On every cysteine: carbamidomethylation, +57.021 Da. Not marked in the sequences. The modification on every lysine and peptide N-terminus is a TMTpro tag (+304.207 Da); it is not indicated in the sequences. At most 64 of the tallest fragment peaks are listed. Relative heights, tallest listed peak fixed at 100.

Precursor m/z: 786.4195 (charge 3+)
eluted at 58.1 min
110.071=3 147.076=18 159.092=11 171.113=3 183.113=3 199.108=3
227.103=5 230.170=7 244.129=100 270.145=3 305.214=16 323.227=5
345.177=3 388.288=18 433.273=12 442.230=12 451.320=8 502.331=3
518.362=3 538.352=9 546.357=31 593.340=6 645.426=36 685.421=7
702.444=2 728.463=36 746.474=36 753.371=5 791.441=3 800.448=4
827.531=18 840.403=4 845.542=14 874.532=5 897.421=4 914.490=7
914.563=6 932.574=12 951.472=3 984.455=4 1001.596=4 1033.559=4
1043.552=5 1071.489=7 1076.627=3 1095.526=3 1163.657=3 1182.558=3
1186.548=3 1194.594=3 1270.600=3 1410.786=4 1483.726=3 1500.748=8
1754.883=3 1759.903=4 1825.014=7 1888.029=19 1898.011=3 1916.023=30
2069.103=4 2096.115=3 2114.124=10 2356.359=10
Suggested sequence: GAIVTVSSGSCCKPTPQ
Confidence: 0.99
Modifications: only the fixed ones
Formula: C87[13C]14H171N23[15N]4O32S2
Calculated monoisotopic mass: 2356.2376 Da
Intensity explained: 73%
Bonds covered: 13 of 16
Protein match: Inactive hydroxysteroid dehydrogenase-like protein 1 (Hsdl1, Q4V8B7)
Protein positions: 198-214
Order taken from the database: G1-A2, S8-G9
Ion assignments: 147.076 y1, 171.113 PT-CO internal, 199.108 PT internal, 227.103 y2-NH3, 244.129 y2, 305.214 tag ion, 345.177 y3, 433.273 b2, 442.230 y4, 518.362 a3, 546.357 b3, 593.340 CK internal, 645.426 b4, 728.463 b5-H2O, 746.474 b5, 753.371 CCK internal, 791.441 CKPT internal, 827.531 b6-H2O, 840.403 SCCK internal, 845.542 b6, 874.532 y5, 914.563 b7-H2O, 932.574 b7, 1001.596 b8-H2O, 1076.627 b9, 1163.657 b10, 1194.594 y7, 1483.726 b12, 1888.029 a13, 1898.011 b13-H2O, 1916.023 b13, 2096.115 b15-H2O, 2114.124 b15

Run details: This sample is of Rattus norvegicus origin. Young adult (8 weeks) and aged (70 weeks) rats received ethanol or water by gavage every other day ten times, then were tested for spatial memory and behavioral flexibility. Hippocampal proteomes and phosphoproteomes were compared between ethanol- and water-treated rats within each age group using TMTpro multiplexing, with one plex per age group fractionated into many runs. Experimental condition: material: hippocampus; time: young adult (8 weeks old at start); tmt mix: ethanol gavage and water gavage rats; fraction: 10. Peptides were produced with trypsin as the protease. The spectra were recorded on Q Exactive HF.